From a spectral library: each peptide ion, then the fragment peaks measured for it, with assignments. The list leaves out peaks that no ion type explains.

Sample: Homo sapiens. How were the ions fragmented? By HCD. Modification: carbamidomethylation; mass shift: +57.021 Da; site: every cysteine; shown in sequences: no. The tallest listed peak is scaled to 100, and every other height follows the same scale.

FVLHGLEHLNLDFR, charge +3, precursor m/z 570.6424
110.071 32 imm(H)
120.081 39 imm(F)
175.119 10 y1
195.088 5 HG internal
219.149 50 a2
223.155 7 LH-CO internal
228.134 3 LN internal
247.144 26 b2
251.150 18 LH internal
305.161 4 y2-NH3
308.172 7 LHG internal
322.187 100 y2
437.213 15 y3
450.902 14 y11^3
457.746 9 y7^2
467.251 11 b8^2
469.292 3 a4
488.595 8 y12^3
497.286 5 b4
550.298 12 y4
580.812 3 b10^2
581.315 3 b10^2+i
607.319 21 y10^2
647.315 4 y5-NH3
664.341 35 y5
675.848 22 y11^2
676.350 22 y11^2+i
694.871 5 b12^2
732.390 12 y12^2
777.424 21 y6
796.429 13 b7
914.479 11 y7
933.492 5 b8
1043.522 7 y8
1156.604 3 y9
1213.633 11 y10
Estimated probability: 99%